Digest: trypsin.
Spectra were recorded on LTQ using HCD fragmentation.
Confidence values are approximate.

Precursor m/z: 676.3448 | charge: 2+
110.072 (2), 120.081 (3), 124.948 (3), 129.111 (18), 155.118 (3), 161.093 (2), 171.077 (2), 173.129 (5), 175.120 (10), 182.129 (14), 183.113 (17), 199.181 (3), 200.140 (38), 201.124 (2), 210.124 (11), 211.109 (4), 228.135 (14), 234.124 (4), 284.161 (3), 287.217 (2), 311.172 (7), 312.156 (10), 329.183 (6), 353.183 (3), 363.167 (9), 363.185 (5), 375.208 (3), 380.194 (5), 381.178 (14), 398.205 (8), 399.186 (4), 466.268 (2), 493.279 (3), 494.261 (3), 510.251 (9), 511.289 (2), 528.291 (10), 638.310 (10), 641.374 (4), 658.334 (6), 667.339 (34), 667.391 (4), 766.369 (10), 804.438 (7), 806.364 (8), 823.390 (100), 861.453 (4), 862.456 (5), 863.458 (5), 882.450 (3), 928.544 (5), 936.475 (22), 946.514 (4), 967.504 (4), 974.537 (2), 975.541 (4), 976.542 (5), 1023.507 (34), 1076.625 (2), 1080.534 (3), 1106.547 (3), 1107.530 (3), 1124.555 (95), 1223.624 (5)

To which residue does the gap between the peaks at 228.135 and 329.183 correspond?
With a residue mass of 101.048, threonine (T) matches the gap of 101.048.

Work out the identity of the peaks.
175.120 y1, 363.185 y3, 510.251 y4, 638.310 y5, 766.369 y6, 823.390 y7, 936.475 y8, 1023.507 y9, 1124.555 y10, 1223.624 y11, 228.135 b2, 329.183 b3, 806.364 y7-NH3, 1106.547 y10-H2O, 1107.530 y10-NH3, 210.124 b2-H2O, 211.109 b2-NH3, 311.172 b3-H2O, 312.156 b3-NH3, 398.205 b4-H2O, 399.186 b4-NH3, 511.289 b5-H2O, 200.140 a2, 667.339 parent-H2O^2, 173.129 VT-CO internal, 183.113 VT-H2O internal, 201.124 VT internal, 120.081 imm(F)

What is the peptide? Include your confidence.
QVTSIGQQFGMR
Certainty: 0.99